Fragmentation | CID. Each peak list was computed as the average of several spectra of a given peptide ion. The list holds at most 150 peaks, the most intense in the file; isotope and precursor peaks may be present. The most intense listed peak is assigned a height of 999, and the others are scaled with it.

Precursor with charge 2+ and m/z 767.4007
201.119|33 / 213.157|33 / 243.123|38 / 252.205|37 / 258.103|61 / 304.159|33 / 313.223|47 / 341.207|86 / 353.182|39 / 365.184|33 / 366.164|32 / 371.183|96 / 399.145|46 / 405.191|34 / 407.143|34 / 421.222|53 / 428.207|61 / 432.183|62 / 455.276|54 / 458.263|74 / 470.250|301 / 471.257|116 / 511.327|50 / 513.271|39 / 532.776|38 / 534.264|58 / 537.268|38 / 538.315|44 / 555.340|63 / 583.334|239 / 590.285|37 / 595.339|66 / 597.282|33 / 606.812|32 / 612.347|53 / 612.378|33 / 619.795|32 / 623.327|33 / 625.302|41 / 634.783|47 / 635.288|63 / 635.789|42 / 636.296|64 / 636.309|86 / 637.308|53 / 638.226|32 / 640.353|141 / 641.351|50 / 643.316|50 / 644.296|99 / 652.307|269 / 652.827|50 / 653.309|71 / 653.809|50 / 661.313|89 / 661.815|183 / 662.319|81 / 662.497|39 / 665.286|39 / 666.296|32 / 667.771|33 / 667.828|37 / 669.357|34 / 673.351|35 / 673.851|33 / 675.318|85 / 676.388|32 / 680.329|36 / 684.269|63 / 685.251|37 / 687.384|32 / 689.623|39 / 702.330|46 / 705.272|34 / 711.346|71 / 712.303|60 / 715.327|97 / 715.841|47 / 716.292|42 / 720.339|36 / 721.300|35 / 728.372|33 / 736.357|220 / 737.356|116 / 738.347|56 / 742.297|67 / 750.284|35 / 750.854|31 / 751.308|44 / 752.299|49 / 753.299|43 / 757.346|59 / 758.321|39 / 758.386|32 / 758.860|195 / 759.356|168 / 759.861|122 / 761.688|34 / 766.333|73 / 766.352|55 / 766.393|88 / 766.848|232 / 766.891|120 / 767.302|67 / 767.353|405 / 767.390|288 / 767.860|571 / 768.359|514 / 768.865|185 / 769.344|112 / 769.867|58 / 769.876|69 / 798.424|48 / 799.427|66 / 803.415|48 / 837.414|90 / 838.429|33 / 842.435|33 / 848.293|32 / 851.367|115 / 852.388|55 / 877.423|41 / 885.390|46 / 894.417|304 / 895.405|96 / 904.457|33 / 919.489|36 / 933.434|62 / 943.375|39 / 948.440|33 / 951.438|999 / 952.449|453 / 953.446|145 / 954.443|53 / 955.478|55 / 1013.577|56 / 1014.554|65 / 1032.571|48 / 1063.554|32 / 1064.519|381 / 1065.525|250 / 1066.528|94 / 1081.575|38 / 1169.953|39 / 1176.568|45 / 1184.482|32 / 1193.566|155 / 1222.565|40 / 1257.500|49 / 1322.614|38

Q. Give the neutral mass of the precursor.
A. Multiplying (m/z − 1.00728) by 2 gives a neutral mass of 1532.787 Da.

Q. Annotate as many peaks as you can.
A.
y(2) +ER 304.159
y(4) +VM 534.264
y(5) +T 635.288
y(6) +T 736.357
y(7) +T 837.414
y(8) +G 894.417
y(9) +G 951.438
y(10) +L 1064.519
y(10) 2+ 532.776
y(11) +E 1193.566
y(11) 2+ 597.282
y(12) 2+ +Q 661.313
b(2) +IV 213.157
b(3) +Q 341.207
b(4) +E 470.250
b(5) +L 583.334
b(6) +G 640.353
b(8) +GT 798.424
y(9)-H2O 933.434
y(12)-H2O 2+ 652.307
y(13)-NH3 2+ 702.330
b(6)-NH3 623.327
b(11)-H2O 1081.575
a(3) 313.223
a(5) 555.340
p-H2O 2+ 758.386
p-NH3 2+ 758.860
p 2+ 767.390
int TV 201.119
int QE 258.103
int QEL 371.183
int QELG 428.207
b(4) M+1 471.257
b(6) M+1 641.351
y(6) M+1 737.356
y(6) M+2 738.347
p-NH3 2+ M+1 759.356
p-NH3 2+ M+2 759.861
y(7) M+1 838.429
y(9) M+1 952.449
y(9) M+2 953.446
y(9) M+3 954.443
y(10) M+1 1065.525
y(10) M+2 1066.528

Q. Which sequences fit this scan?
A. IVQELGGTTTVMER
Certainty: high, 99%
Competing matches: none close